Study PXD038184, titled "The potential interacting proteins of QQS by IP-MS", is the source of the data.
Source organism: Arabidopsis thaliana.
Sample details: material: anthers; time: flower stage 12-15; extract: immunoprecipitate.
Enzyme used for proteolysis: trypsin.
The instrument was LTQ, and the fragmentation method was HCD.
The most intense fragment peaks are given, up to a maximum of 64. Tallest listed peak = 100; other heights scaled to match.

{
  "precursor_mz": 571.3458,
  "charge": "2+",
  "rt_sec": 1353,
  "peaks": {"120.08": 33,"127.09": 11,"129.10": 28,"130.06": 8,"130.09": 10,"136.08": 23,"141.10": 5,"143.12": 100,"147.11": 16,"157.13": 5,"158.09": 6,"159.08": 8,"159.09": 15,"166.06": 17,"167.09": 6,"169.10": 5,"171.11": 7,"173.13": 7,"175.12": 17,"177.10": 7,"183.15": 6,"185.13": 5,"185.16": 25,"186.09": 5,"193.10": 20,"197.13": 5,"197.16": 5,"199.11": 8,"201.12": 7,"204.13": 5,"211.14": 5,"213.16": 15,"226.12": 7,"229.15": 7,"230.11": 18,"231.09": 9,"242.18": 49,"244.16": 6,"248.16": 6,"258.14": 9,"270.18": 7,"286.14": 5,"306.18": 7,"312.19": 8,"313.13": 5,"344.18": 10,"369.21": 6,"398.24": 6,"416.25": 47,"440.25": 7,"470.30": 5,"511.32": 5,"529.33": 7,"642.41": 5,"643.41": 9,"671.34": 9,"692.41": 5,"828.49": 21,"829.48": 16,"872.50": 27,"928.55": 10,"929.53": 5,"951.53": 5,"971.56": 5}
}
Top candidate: [Carbamidomethyl]-IVTEILPATK, probability 80%; alternatively IVTE[Carbamidomethyl]ILPATK, probability 10%
Same sequence; the site is what is uncertain.
Assignments (best match):
129.10 → y1-H2O
130.09 → y1-NH3
143.12 → a1
147.11 → y1
171.11 → b1
242.18 → a2
248.16 → y2
270.18 → b2
344.18 → internal TEI
398.24 → y4-H2O
416.25 → y4
511.32 → y5-H2O
529.33 → y5
642.41 → y6
872.50 → y8
971.56 → y9